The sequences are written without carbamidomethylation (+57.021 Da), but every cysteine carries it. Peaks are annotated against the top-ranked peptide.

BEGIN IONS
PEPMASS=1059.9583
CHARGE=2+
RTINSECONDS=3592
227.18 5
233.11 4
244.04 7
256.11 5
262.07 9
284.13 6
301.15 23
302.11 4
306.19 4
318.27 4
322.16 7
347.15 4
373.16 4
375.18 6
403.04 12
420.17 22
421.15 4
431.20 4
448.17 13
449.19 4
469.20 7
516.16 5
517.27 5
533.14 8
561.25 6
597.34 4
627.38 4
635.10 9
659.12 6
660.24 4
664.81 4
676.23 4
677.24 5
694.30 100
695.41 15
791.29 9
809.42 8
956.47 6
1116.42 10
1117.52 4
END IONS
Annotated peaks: 322.16 y2 +FR | 469.20 y3 +F | 597.34 y4 +Q | 694.30 y5 +P | 809.42 y6 +D | 956.47 y7 +F | 1116.42 y8 +C | 664.81 y10²⁺ +PD | 244.04 b2 +WG | 301.15 b3 +G | 448.17 b4 +F | 561.25 b5 +I | 676.23 b6 +D | 791.29 b7 +D | 677.24 y5-NH3 | 420.17 a4 | 449.19 b4 iso1 | 695.41 y5 iso1 | 1117.52 y8 iso1
Candidate peptides:
1) WGGFIDDPDCFDPQFFR (99%)
Modified residues: only the fixed ones
Precursor mass error: +3.7 ppm
Cleavages seen: 13 of 16
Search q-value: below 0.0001
Neutral mass: 2117.902 Da
Residues the ladder does not order: W1-G2, P8-D9, F16-R17

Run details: Sampled organism(s): Bacillus subtilis subsp. subtilis NCIB 3610 = ATCC 6051 = DSM 10. Sample details: strain: NCIB 3610; material: pellicle biofilm cells; time: 32 h. The peptides result from digestion with trypsin. Peptide fragmentation: HCD. Fragment tolerance: 0.5 m/z.